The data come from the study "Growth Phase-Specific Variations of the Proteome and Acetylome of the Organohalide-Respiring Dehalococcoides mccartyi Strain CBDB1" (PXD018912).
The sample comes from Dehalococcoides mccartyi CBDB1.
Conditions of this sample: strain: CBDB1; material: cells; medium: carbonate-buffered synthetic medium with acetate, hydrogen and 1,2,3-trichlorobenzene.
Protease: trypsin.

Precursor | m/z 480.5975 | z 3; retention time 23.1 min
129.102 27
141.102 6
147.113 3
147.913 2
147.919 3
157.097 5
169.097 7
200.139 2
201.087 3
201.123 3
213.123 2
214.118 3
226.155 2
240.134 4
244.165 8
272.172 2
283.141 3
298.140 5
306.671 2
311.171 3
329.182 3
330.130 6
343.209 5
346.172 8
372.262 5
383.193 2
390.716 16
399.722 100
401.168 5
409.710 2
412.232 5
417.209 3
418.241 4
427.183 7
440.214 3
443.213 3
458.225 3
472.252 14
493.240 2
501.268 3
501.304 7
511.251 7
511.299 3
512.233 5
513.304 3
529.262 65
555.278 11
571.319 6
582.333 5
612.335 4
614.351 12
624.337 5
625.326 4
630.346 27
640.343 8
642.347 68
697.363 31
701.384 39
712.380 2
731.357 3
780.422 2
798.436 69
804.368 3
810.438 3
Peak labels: y7++ (399.722) | y7+ (798.436) | b6+ (642.347) | b5+ (529.262) | y6+ (701.384) | y1-H2O+ (129.102) | y5+ (630.346) | y7-H2O++ (390.716) | a6+ (614.351) | internal-PAEEK (555.278) | y2+ (244.165) | internal-PA (169.097) | b5-H2O+ (511.251) | internal-PAEE (427.183) | y4+ (501.304) | internal-PA-CO (141.102) | internal-EAE (330.130) | b6-H2O+ (624.337) | internal-AEAE (401.168) | y3+ (372.262) | b5-NH3+ (512.233) | internal-PAE (298.140) | y5-H2O+ (612.335) | b6-NH3+ (625.326) | internal-AE (201.087) | b8+ (810.438) | b3+ (329.182) | internal-EAEI (443.213) | y1+ (147.113) | a5+ (501.268) | internal-AEEK (458.225) | b3-H2O+ (311.171) | y7-H2O+ (780.422) | y5-H2O++ (306.671) | y2-H2O+ (226.155) | b2+ (200.139) | b4-NH3+ (383.193)
Rank 1: KAEAEIPAEEKPK - very strong, 99%
Elemental formula: C63H106N16O22
Calculated mass: 1438.7668 Da
Precursor mass error: +2.7 ppm
Bonds covered: 10 of 12
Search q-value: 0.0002
From protein: Small ribosomal subunit protein uS3 (rpsC, Q3ZZL8)
Location: 252-264
Taxon: Dehalococcoides mccartyi
Order not shown by the fragments: K1-A2, A4-E5